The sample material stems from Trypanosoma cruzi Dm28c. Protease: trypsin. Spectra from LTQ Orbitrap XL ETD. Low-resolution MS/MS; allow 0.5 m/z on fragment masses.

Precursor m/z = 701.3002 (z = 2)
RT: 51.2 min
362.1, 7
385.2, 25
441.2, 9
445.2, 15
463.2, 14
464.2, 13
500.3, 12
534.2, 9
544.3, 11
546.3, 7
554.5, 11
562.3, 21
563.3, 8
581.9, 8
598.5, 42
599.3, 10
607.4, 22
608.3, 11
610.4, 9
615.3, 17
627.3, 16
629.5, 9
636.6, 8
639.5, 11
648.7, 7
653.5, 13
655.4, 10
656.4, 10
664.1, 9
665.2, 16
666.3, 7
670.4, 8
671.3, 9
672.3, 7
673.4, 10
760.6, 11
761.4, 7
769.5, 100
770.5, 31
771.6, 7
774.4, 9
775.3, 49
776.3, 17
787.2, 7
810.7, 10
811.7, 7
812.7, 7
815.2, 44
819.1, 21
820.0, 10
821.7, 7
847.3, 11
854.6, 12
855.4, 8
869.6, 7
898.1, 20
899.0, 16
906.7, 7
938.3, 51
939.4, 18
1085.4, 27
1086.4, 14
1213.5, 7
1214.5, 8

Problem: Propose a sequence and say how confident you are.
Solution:
#1 GMQFYC[Carbamidomethyl]DDPLR | firm

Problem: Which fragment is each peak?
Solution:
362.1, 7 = unknown
385.2, 25 = y(3)
441.2, 9 = unknown
445.2, 15 = unknown
463.2, 14 = unknown
464.2, 13 = b(4)
500.3, 12 = y(4)
534.2, 9 = unknown
544.3, 11 = unknown
546.3, 7 = unknown
554.5, 11 = unknown
562.3, 21 = unknown
563.3, 8 = unknown
581.9, 8 = unknown
598.5, 42 = y(9)-H2O^2
599.3, 10 = unknown
607.4, 22 = y(9)^2
608.3, 11 = unknown
610.4, 9 = unknown
615.3, 17 = y(5)
627.3, 16 = b(5)
629.5, 9 = unknown
636.6, 8 = unknown
639.5, 11 = unknown
648.7, 7 = unknown
653.5, 13 = unknown
655.4, 10 = unknown
656.4, 10 = unknown
664.1, 9 = unknown
665.2, 16 = unknown
666.3, 7 = unknown
670.4, 8 = unknown
671.3, 9 = unknown
672.3, 7 = unknown
673.4, 10 = unknown
760.6, 11 = unknown
761.4, 7 = unknown
769.5, 100 = unknown
770.5, 31 = unknown
771.6, 7 = unknown
774.4, 9 = unknown
775.3, 49 = y(6)
776.3, 17 = y(6) 13C
787.2, 7 = b(6)
810.7, 10 = unknown
811.7, 7 = unknown
812.7, 7 = unknown
815.2, 44 = unknown
819.1, 21 = unknown
820.0, 10 = unknown
821.7, 7 = unknown
847.3, 11 = unknown
854.6, 12 = unknown
855.4, 8 = unknown
869.6, 7 = unknown
898.1, 20 = unknown
899.0, 16 = unknown
906.7, 7 = unknown
938.3, 51 = y(7)
939.4, 18 = y(7) 13C
1085.4, 27 = y(8)
1086.4, 14 = y(8) 13C
1213.5, 7 = y(9)
1214.5, 8 = unknown